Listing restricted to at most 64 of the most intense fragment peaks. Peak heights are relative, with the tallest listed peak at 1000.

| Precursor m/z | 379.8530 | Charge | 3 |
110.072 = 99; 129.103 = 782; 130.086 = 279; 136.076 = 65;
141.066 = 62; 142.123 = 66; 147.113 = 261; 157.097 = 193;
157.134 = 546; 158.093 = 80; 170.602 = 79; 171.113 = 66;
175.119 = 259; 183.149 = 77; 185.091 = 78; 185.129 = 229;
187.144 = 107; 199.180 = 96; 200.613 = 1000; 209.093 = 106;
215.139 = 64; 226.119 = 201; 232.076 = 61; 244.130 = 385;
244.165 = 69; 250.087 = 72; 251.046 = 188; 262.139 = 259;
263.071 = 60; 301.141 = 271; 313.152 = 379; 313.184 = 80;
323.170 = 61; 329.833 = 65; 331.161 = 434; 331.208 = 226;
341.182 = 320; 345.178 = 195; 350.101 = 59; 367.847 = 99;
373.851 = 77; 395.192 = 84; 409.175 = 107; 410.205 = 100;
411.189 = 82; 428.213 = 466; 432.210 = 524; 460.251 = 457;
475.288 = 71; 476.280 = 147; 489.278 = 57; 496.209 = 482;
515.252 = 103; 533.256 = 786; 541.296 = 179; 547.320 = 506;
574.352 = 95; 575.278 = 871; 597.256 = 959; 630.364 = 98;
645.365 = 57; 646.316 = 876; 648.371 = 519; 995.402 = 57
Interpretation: DKSPLTSM(ox)DK
Probability: 99%
Molecular formula: C46H80N12O19S
Mass error: -1.0 ppm
Intensity explained: 45%
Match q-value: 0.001
Protein match: Transporter, Major Facilitator Superfamily (MFS) (CD630_30360, Q184M3)
Residues: 227-236
Measured neutral mass: 1136.537 Da
Matched peaks:
  129.103 y1-H2O
  130.086 y1-NH3
  147.113 y1
  226.119 b2-H2O
  244.130 b2
  262.139 y2
  313.152 b3-H2O
  331.161 b3
  345.178 y3-CH4SO
  350.101 SM(ox)D internal
  373.851 p-H2O^3
  395.192 y7-H2O^2
  409.175 y3
  410.205 b4-H2O
  411.189 b4-NH3
  428.213 b4
  432.210 y4-CH4SO
  496.209 y4
  533.256 y5-CH4SO
  541.296 b5
  597.256 y5

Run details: In terms of species, the sample is from Clostridioides difficile 630. The study follows the proteome of Clostridioides difficile 630Δerm adapting to a sublethal dose of the antimicrobial peptide nisin. Cultures in three biological replicates were sampled before treatment and 90 and 180 min after nisin addition. Cytosolic and membrane-enriched fractions were analysed separately by gel-based LC-MS/MS. Sample conditions: strain: 630Δerm; genotype: wild type; material: cells; medium: brain heart infusion; treatment: none (control, before nisin); time: 0 min; extract: membrane fraction; method: Q Exactive, top10 DDA. The digest was prepared with trypsin. The experiment used HCD for fragmentation.